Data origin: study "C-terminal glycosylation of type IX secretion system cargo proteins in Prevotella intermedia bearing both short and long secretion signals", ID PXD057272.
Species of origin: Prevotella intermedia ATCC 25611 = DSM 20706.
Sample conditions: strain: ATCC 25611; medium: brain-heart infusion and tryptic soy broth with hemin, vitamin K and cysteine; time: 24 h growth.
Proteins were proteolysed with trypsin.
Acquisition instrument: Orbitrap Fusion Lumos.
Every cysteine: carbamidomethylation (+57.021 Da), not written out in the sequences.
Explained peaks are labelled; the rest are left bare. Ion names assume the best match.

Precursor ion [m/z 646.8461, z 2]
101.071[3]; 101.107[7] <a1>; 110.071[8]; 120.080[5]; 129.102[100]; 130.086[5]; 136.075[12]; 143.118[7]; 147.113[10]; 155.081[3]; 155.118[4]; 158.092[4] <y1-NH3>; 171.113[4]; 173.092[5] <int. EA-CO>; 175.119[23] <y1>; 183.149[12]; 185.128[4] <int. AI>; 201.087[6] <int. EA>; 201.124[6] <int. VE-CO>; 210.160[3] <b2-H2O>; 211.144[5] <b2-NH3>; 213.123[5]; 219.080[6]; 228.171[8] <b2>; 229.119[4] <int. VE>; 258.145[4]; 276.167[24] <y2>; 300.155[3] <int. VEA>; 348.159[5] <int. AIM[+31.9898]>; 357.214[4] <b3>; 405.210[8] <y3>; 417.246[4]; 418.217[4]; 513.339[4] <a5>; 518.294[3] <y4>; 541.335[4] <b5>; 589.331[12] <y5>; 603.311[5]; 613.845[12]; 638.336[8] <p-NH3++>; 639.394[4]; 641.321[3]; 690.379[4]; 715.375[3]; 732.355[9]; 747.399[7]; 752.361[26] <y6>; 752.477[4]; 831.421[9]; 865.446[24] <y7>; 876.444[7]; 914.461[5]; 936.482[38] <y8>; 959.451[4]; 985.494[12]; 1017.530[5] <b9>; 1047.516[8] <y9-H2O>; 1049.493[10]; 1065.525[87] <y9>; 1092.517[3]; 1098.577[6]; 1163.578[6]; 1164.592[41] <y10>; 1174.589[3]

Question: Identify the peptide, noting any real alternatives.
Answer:
* KVEAIM[+31.9898]AIETR [probable, 90%]

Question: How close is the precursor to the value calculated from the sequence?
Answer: The computed m/z is 646.8476; the error is therefore -2.3 ppm.